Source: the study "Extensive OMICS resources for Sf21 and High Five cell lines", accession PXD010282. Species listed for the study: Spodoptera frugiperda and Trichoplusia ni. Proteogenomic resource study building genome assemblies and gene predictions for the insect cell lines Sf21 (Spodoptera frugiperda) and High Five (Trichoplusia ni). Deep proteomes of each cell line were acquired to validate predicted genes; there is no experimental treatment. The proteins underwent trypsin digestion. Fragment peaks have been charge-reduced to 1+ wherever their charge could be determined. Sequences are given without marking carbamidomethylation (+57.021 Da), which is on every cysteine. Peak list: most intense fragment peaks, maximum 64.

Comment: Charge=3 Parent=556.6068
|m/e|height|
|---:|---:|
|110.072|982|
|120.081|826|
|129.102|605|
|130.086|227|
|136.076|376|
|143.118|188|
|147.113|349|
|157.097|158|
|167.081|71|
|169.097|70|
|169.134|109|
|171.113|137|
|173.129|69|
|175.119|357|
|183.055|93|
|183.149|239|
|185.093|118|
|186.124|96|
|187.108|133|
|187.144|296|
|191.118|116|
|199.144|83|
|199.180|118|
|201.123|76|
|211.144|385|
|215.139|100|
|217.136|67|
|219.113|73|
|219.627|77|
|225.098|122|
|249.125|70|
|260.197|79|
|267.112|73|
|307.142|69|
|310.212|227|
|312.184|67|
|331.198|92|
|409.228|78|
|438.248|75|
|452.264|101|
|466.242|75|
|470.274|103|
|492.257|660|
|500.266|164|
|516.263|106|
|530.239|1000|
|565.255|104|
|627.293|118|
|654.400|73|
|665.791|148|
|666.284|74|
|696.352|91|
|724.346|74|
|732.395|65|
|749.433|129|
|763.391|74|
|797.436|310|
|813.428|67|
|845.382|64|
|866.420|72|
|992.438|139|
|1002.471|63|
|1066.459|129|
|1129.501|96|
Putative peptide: REPM(+15.99)PPM(+15.99)PSLPPMR, probability 0.90
Modifications: oxidation on M4 and oxidation on M7 | Molecular formula: C71H118N20O20S3 | Mass error: -0.5 ppm | Matched intensity: 19% | Precursor neutral mass: 1666.799 Da
Marked peaks: {"y1": 175.119, "b4-64": 466.242, "y4": 500.266, "b4": 530.239, "b5": 627.293, "a6": 696.352, "b6": 724.346, "y7": 797.436}